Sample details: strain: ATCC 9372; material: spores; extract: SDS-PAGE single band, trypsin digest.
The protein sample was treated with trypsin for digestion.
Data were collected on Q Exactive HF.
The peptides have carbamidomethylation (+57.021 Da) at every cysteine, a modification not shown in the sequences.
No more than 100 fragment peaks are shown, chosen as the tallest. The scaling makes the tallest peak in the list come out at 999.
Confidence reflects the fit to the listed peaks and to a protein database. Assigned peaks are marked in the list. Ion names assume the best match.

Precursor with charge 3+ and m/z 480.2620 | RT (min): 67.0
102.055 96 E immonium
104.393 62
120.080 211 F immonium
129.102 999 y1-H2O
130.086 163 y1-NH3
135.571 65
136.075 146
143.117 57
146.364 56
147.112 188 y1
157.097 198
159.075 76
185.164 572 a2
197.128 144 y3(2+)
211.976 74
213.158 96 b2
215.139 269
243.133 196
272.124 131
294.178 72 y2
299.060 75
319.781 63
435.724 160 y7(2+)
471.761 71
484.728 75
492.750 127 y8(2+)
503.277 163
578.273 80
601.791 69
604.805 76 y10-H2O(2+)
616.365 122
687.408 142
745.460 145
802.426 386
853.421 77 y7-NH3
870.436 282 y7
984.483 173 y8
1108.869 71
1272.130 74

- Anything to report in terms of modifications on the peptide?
  None.

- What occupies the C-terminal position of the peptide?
  Lysine [K].

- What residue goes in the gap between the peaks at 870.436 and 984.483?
  The spacing of 114.047 matches asparagine (N), whose residue mass is 114.043.

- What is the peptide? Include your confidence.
  VLEINPNHEVFK (99%)
Probable co-eluting peptide: GVDALADAVK, 2+, precursor 479.76. Ions: b2 157.097, b3 272.124, y5 503.277, y6 616.365, y8 802.426